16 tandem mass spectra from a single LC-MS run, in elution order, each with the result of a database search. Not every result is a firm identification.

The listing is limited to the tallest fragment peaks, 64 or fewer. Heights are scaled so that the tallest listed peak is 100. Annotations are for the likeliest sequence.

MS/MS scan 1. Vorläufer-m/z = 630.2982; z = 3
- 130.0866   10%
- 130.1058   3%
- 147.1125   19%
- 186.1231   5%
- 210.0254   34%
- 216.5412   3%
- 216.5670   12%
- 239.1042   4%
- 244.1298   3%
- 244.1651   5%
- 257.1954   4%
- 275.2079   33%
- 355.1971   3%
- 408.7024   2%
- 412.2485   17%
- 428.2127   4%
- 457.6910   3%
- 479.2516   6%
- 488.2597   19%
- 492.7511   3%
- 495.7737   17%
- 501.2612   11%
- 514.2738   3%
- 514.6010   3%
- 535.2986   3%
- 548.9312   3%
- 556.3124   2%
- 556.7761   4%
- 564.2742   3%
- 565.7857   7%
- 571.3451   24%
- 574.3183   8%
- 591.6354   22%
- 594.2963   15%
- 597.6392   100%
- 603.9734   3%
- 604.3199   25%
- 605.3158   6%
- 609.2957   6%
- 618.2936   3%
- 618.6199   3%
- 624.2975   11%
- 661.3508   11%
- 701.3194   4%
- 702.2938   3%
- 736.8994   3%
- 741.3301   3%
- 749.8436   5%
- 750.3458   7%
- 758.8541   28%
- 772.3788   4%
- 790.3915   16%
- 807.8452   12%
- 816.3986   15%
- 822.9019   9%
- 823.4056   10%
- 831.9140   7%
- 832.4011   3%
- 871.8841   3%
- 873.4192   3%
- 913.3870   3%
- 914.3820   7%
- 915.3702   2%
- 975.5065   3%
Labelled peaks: no assignments
Sequences that fit: no reliable match

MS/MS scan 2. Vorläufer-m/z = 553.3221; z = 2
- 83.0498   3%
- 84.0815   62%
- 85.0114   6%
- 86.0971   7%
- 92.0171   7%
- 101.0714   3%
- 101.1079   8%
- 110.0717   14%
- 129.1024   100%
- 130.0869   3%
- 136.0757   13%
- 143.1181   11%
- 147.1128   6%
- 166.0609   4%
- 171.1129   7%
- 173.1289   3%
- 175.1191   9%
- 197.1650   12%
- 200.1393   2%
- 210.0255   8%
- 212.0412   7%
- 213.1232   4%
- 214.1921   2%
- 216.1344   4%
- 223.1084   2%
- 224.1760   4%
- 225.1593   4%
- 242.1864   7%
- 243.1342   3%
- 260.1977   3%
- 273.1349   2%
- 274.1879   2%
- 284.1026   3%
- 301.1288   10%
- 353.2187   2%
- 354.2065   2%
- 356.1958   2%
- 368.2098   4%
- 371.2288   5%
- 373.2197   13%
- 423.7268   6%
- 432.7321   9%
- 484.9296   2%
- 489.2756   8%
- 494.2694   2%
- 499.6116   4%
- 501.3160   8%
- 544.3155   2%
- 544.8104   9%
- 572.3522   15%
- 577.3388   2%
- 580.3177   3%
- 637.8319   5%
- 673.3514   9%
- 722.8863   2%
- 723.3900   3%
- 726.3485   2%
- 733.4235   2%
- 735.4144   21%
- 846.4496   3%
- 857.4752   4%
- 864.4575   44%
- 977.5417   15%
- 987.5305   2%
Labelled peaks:
y1	175.1191
y3	373.2197
y4	501.3160
y5	572.3522
y6	735.4144
y6++	368.2098
y7	864.4575
y7++	432.7321
y8	977.5417
y8++	489.2756
b2	242.1864
b3	371.2288
b6	733.4235
y3-NH3	356.1958
y7-H2O	846.4496
y7-H2O++	423.7268
b2-H2O	224.1760
b2-NH3	225.1593
b3-H2O	353.2187
b3-NH3	354.2065
a1	101.1079
a2	214.1921
p-H2O++	544.3155
p-NH3++	544.8104
int AK	200.1393
int IE	243.1342
immonium K-NH3	84.0815
immonium L/I	86.0971
immonium Y	136.0757
Sequences that fit:
#1 KIEYAKPTR (0.99)

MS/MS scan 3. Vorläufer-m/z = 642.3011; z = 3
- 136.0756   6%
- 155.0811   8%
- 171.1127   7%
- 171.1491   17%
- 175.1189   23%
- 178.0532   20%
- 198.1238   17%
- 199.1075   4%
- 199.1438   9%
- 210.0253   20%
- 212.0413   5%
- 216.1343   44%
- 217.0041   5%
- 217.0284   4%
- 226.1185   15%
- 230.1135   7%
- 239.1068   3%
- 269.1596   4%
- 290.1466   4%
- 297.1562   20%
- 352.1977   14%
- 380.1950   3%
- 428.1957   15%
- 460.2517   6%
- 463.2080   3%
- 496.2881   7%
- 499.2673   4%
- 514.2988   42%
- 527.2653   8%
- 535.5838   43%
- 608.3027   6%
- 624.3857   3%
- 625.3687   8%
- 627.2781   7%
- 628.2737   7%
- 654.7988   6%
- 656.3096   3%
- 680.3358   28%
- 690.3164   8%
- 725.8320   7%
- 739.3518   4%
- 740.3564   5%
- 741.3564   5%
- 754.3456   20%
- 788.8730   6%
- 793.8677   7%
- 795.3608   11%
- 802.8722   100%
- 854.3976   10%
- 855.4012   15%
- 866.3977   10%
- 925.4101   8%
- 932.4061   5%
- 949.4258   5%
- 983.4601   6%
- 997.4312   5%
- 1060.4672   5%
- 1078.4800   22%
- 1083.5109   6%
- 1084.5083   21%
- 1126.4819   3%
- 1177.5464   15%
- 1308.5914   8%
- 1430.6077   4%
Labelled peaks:
y1	175.1189
y2	290.1466
y4	460.2517
y6	680.3358
y7	795.3608
y8	866.3977
y9	997.4312
y10	1126.4819
b2	216.1343
b2-H2O	198.1238
b2-NH3	199.1075
b4-H2O	352.1977
int PGA	226.1185
int PGAA	297.1562
immonium Y	136.0756
Sequences that fit:
#1 SKPGAAM[+57.0215]VEMADGYAVDR (0.65)

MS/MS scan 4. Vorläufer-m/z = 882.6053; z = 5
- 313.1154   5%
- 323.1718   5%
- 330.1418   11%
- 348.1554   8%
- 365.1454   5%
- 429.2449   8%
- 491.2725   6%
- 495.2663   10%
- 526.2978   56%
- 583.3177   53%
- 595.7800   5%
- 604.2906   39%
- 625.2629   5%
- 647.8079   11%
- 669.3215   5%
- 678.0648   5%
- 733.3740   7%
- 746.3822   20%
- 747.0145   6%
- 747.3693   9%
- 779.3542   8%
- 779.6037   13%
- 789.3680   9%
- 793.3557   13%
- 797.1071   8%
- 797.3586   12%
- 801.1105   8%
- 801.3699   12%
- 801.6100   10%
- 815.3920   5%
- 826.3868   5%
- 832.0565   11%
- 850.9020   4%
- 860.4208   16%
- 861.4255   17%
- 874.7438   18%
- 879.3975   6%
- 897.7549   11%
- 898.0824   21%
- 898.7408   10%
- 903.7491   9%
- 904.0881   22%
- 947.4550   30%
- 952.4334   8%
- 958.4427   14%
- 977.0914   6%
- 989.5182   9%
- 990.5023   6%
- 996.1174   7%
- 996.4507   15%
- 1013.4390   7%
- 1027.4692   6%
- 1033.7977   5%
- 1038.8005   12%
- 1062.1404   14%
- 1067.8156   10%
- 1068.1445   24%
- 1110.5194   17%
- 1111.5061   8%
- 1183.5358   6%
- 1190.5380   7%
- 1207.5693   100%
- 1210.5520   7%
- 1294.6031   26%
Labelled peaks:
y4	429.2449
y5	526.2978
y6	583.3177
y7	746.3822
y8	860.4208
y9	947.4550
y10	1110.5194
y11	1207.5693
y11++	604.2906
y12	1294.6031
y12++	647.8079
y26+++	977.0914
b4	491.2725
b7	733.3740
b8	861.4255
b9	989.5182
b9++	495.2663
b16++	850.9020
b18++	958.4427
b22++	1183.5358
b22+++	789.3680
b23+++	832.0565
b24+++	874.7438
b25+++	903.7491
b27+++	996.4507
b29+++	1068.1445
y11-NH3	1190.5380
y11-NH3++	595.7800
y18-H2O++	1013.4390
int PPQ	323.1718
int PSY-H2O	330.1418
int PSY	348.1554
int YSN	365.1454
int PYSNY	625.2629
b25+++ M+1	904.0881
Sequences that fit:
#1 KQPHGGQQKPSYGSGYQSHQGQQQSYN[+0.9840]QSPYSNYGPPQGK (0.15)
#2 KQPHGGQQKPSYGSGYQSHQGQQQ[+0.9840]SYNQSPYSNYGPPQGK (0.15)
#3 KQPHGGQQKPSYGSGYQ[+0.9840]SHQGQQQSYNQSPYSNYGPPQGK (0.15)
#4 KQPHGGQQKPSYGSGYQSHQGQQ[+0.9840]QSYNQSPYSNYGPPQGK (0.15)
These differ only in where the modification sits.

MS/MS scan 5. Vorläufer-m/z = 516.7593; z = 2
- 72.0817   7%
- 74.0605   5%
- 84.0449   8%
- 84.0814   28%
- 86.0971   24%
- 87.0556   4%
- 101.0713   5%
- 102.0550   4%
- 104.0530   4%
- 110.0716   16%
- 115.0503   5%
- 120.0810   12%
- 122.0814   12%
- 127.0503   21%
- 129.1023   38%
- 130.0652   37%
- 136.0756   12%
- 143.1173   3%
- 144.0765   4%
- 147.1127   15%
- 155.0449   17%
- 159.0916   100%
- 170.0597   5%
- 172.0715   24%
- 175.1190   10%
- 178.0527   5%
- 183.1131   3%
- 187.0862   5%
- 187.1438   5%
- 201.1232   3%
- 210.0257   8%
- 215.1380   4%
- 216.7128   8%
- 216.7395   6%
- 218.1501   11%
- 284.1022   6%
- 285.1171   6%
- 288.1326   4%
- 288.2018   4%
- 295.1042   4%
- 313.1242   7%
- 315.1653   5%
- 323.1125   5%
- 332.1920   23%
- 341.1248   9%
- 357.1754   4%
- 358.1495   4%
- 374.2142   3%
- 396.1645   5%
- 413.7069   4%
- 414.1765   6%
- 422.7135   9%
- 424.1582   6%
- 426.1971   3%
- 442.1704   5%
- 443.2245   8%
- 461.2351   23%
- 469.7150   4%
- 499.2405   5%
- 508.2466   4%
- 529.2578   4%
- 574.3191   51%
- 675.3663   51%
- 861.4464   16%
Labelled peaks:
y1	147.1127
y2	218.1501
y3	332.1920
y4	461.2351
y5	574.3191
y6	675.3663
y7	861.4464
b2	172.0715
b3	358.1495
y1-H2O	129.1023
y2-NH3	201.1232
y3-NH3	315.1653
y4-H2O	443.2245
y7-NH3++	422.7135
b2-NH3	155.0449
b3-NH3	341.1248
b4-NH3	442.1704
a2	144.0765
p-NH3++	508.2466
int TL-CO	187.1438
int TL	215.1380
int WT	288.1326
int LEN	357.1754
immonium T	74.0605
immonium E-H2O	84.0449
immonium K-NH3	84.0814
immonium L/I	86.0971
immonium N	87.0556
immonium E	102.0550
immonium W	159.0916
Sequences that fit:
#1 GNWTLENAK (0.99)

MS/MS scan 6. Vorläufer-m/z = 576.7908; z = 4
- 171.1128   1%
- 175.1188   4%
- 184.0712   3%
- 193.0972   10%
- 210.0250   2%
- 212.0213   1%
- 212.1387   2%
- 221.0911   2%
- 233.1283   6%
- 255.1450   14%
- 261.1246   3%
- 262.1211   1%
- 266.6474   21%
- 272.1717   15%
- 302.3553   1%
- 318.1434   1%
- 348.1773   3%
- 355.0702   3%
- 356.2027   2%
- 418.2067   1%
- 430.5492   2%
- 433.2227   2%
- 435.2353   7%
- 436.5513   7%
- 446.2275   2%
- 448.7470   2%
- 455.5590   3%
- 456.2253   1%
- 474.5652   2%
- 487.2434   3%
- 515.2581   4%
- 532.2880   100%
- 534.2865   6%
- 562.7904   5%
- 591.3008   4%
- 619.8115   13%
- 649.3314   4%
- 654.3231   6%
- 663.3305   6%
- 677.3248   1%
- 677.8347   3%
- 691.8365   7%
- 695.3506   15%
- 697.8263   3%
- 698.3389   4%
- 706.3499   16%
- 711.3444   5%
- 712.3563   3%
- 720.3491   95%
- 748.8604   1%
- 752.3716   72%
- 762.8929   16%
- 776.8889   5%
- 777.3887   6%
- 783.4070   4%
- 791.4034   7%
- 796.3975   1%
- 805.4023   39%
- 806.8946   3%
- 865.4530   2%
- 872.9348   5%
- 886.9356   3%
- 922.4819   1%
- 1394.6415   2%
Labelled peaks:
y7	706.3499
y8	777.3887
y17++	886.9356
b3	433.2227
b4	532.2880
b4++	266.6474
b5	663.3305
y15-NH3++	748.8604
b4-NH3	515.2581
b14-NH3++	791.4034
Sequences that fit:
#1 REFVMQVKVGN[+0.9840]HTAEGTGTNK (0.30)
#2 REFVMQ[+0.9840]VKVGNHTAEGTGTNK (0.10)
These differ only in where the modification sits.

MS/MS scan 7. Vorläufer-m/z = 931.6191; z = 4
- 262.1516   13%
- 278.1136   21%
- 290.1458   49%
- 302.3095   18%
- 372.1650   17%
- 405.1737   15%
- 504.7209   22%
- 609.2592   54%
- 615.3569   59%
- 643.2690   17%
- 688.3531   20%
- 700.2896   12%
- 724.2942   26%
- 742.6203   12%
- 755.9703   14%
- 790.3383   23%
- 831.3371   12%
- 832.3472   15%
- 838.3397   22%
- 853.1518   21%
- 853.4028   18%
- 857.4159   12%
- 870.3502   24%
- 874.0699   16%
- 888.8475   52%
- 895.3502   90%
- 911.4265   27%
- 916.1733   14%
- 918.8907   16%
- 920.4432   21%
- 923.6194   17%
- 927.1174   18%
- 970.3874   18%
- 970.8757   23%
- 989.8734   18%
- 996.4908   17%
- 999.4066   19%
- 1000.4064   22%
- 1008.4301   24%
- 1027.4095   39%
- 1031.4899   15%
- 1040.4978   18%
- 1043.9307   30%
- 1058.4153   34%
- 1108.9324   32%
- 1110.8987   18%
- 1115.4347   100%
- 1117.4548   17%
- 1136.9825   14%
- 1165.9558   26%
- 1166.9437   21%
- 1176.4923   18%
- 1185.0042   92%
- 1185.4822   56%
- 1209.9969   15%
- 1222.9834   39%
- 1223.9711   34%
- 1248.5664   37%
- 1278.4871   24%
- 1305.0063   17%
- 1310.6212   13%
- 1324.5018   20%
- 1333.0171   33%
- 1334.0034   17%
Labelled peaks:
y2	290.1458
y3	405.1737
y5	609.2592
y6	724.2942
y7	838.3397
y8	895.3502
y9	1058.4153
y10	1115.4347
y11	1278.4871
b9	1008.4301
b9++	504.7209
b12++	643.2690
b14++	700.2896
b16++	831.3371
b17++	888.8475
b18++	970.3874
b20++	1027.4095
b21++	1108.9324
b22++	1165.9558
b23++	1222.9834
b25++	1333.0171
b28+++	1000.4064
b19-H2O++	989.8734
b25-NH3++	1324.5018
p-NH3++++	927.1174
int YN	278.1136
Sequences that fit:
#1 MRRGGDGYDGGYGGFDDYGGYNNYGYGNDGFDDR at M+1 (0.99)

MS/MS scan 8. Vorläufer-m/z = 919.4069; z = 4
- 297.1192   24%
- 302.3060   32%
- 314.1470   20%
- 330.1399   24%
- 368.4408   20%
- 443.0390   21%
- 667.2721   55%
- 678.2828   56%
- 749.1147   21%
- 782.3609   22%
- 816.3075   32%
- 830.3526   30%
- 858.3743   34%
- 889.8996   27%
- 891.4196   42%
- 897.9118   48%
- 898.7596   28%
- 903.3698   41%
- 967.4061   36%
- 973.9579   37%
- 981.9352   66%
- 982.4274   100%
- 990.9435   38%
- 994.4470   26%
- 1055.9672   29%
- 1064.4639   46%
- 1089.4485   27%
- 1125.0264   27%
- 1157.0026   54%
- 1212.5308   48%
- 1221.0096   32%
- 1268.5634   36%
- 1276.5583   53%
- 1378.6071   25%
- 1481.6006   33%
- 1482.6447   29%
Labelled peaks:
y5	667.2721
y6	830.3526
y7	967.4061
y11	1481.6006
y14++	897.9118
y15++	990.9435
y16++	1064.4639
y18++	1157.0026
b3	330.1399
b6	678.2828
y15-H2O++	981.9352
y15-NH3++	982.4274
y16-NH3++	1055.9672
y19-NH3++	1212.5308
y20-NH3++	1276.5583
b8-NH3	903.3698
b9-NH3	1089.4485
int QQG	314.1470
Sequences that fit:
#1 NQSQGYNQWQQGQFWGQKPW[+15.9949]SQHYHQGYY (0.25)
#2 NQSQGYNQWQQGQFW[+15.9949]GQKPWSQHYHQGYY (0.10)
These differ only in where the modification sits.

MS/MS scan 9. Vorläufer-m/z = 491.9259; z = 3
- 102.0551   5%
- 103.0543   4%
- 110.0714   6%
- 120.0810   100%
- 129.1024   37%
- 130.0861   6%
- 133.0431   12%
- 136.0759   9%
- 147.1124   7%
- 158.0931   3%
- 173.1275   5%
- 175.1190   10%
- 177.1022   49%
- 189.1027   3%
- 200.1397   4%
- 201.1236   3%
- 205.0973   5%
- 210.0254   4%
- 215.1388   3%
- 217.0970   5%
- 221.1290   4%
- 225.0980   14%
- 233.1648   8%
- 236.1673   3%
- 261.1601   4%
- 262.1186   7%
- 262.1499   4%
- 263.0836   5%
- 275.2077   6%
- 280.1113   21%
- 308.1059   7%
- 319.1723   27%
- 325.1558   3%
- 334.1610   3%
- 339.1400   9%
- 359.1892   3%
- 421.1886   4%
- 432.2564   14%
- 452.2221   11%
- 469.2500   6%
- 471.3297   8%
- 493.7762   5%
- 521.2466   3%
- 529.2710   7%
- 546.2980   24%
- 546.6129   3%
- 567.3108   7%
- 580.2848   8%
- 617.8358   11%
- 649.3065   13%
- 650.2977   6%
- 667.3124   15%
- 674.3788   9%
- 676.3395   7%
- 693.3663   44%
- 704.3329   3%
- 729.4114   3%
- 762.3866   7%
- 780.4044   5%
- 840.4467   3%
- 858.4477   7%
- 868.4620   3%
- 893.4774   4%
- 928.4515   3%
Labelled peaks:
y1	147.1124
y7	780.4044
y10++	567.3108
y11++	617.8358
b6	693.3663
y1-H2O	129.1024
y1-NH3	130.0861
y7-H2O	762.3866
b6-NH3	676.3395
immonium H	110.0714
Sequences that fit:
#1 THTKPQPGVDHQK at M+1 (0.40)

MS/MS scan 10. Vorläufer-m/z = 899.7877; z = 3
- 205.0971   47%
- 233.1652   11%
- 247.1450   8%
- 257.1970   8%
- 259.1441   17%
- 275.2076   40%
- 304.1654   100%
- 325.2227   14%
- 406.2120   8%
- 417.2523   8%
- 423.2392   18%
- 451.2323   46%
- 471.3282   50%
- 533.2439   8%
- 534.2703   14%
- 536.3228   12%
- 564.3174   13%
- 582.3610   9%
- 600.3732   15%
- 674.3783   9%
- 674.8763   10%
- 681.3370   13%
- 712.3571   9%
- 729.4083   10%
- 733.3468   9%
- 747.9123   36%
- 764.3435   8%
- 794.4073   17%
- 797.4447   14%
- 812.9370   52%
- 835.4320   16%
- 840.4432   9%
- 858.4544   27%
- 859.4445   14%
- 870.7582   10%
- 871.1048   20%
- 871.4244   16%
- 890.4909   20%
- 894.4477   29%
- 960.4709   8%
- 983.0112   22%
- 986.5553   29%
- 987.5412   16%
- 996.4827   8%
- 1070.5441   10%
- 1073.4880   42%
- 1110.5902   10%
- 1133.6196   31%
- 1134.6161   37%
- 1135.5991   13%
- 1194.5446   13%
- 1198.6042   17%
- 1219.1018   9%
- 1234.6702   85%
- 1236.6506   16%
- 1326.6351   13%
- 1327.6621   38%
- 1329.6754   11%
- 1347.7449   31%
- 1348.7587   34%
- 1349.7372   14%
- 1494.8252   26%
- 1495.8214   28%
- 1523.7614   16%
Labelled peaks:
y9	1110.5902
y13++	812.9370
y16++	983.0112
b6	733.3468
b9	1073.4880
b17++	996.4827
a3	304.1654
Sequences that fit:
#1 LMSNMRPQDSWR[+28.0313]GPPPLFQQQR (0.35)

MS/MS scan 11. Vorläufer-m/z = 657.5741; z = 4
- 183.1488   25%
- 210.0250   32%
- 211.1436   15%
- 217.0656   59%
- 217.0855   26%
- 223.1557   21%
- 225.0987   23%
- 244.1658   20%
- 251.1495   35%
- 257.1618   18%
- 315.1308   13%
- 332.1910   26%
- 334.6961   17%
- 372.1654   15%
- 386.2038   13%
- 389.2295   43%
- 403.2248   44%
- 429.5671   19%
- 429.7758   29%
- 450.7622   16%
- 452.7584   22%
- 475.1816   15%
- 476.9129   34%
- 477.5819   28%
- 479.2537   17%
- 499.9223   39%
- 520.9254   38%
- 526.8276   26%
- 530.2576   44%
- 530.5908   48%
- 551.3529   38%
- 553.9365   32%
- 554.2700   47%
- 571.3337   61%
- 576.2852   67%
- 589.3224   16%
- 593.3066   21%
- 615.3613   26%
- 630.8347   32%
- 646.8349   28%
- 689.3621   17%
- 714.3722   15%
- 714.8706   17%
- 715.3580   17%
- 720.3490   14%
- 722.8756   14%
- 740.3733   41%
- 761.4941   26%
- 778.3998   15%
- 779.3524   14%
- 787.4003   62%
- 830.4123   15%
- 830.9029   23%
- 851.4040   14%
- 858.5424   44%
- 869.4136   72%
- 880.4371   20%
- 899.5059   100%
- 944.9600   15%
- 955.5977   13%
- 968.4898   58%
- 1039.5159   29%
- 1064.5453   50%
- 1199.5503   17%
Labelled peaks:
y3	332.1910
y4	479.2537
y5	593.3066
y6	740.3733
y7	869.4136
y8	968.4898
y9	1039.5159
y10	1199.5503
b5	571.3337
b6++	334.6961
b7++	403.2248
b8++	452.7584
b10++	589.3224
b12++	714.8706
b12+++	476.9129
b13+++	530.2576
b14++	830.4123
b14+++	553.9365
y2-H2O	257.1618
y5-NH3	576.2852
y7-H2O	851.4040
b13+++ M+1	530.5908
b14+++ M+1	554.2700
Sequences that fit:
#1 GRPLFPHVLC[+57.0215]HNC[+57.0215]AVEFNFGQK (0.99)

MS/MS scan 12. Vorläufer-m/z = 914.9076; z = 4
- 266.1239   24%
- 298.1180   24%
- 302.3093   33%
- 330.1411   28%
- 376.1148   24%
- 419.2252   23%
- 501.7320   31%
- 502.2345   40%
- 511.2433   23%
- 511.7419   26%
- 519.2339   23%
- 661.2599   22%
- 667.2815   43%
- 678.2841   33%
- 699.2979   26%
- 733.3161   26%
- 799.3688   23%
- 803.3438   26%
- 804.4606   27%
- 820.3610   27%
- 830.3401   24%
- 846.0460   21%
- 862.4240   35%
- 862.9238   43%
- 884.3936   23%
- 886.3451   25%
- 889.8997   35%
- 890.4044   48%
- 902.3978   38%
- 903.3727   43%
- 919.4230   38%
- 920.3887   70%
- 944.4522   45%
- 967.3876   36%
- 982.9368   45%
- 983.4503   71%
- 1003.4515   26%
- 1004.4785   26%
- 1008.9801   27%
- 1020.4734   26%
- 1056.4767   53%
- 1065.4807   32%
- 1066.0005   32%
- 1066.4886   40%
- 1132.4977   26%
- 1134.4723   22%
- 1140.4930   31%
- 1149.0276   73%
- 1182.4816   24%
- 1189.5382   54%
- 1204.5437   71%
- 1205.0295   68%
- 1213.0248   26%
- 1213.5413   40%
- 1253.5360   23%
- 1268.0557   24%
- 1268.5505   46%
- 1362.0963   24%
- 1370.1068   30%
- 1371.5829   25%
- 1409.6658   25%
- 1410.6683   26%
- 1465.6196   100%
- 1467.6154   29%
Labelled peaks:
y4	419.2252
y8	804.4606
y13	1409.6658
y16++	862.9238
y17++	944.4522
y18++	1008.9801
y19++	1066.0005
y22++	1253.5360
b2	266.1239
b7	733.3161
b8	820.3610
b9	919.4230
b10	1020.4734
b8-NH3	803.3438
b9-NH3	902.3978
b10-NH3	1003.4515
b10-H2O++	501.7320
b10-NH3++	502.2345
b11-NH3	1134.4723
int MED	376.1148
y13 M+1	1410.6683
Sequences that fit:
#1 QHPPADSSVTMEDMNEYSN[+0.9840]IEEFAEGSKINASK (0.50)
#2 QHPPADSSVTMEDMN[+0.9840]EYSNIEEFAEGSKINASK (0.05)
These differ only in where the modification sits.

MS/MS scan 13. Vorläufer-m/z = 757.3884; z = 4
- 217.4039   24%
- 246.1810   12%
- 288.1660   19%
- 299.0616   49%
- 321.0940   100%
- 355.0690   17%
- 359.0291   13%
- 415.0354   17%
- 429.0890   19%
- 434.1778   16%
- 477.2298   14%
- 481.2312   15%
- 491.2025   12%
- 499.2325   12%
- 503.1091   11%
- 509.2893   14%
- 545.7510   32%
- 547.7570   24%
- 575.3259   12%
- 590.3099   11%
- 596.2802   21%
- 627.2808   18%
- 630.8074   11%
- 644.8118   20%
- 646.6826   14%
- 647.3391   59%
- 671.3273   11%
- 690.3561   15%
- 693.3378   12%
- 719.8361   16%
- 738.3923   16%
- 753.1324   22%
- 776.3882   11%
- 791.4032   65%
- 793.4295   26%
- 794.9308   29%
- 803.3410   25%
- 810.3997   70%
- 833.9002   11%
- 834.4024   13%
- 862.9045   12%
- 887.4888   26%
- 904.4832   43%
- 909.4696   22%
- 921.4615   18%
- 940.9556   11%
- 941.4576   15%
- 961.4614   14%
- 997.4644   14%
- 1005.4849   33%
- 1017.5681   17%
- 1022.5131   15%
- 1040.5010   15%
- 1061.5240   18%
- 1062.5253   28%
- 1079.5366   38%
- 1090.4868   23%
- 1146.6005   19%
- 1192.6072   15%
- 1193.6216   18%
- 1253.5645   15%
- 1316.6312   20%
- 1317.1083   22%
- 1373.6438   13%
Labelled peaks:
y5	590.3099
y6	647.3391
y7	776.3882
y9	961.4614
y9++	481.2312
y10	1090.4868
y10++	545.7510
y23++	1316.6312
b16++	904.4832
p-NH3++++	753.1324
Sequences that fit:
#1 LPLALLC[+57.0215]NGKNYSLHIEEQGEGVQESK (0.65)

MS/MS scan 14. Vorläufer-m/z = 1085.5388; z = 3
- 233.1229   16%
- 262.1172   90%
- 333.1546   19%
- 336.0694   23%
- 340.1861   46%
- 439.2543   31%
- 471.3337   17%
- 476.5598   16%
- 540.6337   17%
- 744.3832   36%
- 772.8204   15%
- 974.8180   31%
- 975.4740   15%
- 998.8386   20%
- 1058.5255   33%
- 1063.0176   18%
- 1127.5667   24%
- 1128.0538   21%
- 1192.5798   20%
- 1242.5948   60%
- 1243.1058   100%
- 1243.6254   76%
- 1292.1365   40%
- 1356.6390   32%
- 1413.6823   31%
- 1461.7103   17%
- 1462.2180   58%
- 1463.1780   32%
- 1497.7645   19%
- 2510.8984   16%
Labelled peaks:
y19++	1127.5667
y21++	1242.5948
y22++	1292.1365
y23++	1356.6390
y25+++	974.8180
b2	262.1172
b3	333.1546
b25++	1461.7103
int PLE	340.1861
int PLEV	439.2543
y21++ M+1	1243.1058
Sequences that fit:
#1 FNAPLEVTEENFFEIC[+57.0215]DELGVKRPSSVK (0.90)

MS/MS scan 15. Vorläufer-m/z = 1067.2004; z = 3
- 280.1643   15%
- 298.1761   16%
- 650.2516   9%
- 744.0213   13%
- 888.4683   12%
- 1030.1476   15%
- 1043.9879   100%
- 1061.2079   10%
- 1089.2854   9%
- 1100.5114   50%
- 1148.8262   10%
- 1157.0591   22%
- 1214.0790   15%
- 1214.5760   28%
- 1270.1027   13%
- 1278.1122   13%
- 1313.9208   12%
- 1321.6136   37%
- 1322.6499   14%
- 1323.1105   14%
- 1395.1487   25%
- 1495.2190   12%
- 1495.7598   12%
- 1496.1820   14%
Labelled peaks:
y20++	1043.9879
y21++	1100.5114
y22++	1157.0591
y23++	1214.0790
y24++	1278.1122
y25++	1321.6136
y26++	1395.1487
y28++	1495.2190
b3	298.1761
b3-H2O	280.1643
p-H2O+++	1061.2079
y23++ M+1	1214.5760
Sequences that fit:
#1 LPSLFSQNIIPEYGMFQGMR[+28.0313]GGGAFPGGSR (0.25)

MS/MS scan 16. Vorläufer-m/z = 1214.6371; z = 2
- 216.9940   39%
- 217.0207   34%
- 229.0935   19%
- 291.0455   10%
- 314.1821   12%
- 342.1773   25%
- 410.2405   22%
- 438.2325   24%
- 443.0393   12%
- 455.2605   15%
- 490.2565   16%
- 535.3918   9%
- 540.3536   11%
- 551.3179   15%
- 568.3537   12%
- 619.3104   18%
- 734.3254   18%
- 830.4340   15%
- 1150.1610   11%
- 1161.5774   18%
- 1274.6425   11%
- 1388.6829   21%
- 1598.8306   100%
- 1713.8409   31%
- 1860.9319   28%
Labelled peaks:
y4	490.2565
y5	619.3104
y6	734.3254
y10	1161.5774
y11	1274.6425
y12	1388.6829
y14	1598.8306
y15	1713.8409
y16	1860.9319
b5	455.2605
b6	568.3537
b8	830.4340
b5-NH3	438.2325
b6-NH3	551.3179
int GGN	229.0935
int NLN	342.1773
Sequences that fit:
#1 LLGGNIFDPLNLNSLLDEEVSR (0.90)

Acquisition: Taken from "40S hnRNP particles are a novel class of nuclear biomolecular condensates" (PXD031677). Source species: Homo sapiens. Digestion was done with trypsin.